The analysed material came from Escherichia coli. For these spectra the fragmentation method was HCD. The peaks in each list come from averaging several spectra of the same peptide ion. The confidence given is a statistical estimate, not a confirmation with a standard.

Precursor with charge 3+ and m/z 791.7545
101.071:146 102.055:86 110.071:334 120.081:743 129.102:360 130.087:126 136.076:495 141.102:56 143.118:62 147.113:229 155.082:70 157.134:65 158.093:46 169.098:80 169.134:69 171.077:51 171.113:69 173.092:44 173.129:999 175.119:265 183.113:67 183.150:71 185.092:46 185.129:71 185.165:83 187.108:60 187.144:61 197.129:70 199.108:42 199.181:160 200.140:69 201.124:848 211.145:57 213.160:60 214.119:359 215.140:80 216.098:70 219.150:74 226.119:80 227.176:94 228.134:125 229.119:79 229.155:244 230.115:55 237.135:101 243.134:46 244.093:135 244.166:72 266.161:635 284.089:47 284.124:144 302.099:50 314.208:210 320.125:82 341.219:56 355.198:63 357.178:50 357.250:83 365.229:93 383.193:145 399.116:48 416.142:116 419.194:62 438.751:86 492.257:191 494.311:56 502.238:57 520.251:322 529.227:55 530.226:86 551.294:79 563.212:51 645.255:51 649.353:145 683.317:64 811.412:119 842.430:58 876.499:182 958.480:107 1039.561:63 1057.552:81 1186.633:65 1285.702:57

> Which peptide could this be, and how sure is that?
#1 TVILNEGDFVVFYPGEVHKPL (prob. 0.99)

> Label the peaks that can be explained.
Imm-E (102.055), Imm-H (110.071), Imm-F (120.081), Imm-Y (136.076), a2 (173.129), b2-H2O (183.113), b2 (201.124), y2-H2O (211.145), y2 (229.155), internal EGD-H2O (284.089), internal PGE (284.124), internal EGD (302.099), b3 (314.208), internal GDF (320.125), internal ILN (341.219), internal LNE (357.178), y3 (357.250), internal VHK (365.229), internal PGEV (383.193), internal NEGD (416.142), internal GDFV (419.194), y8++ (438.751), y4 (494.311), internal PGEVH (520.251), b8 (842.430), y8 (876.499), y9 (1039.561), y10 (1186.633), y11 (1285.702)

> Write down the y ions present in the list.
y2, y3, y4, y8, y9, y10 and y11.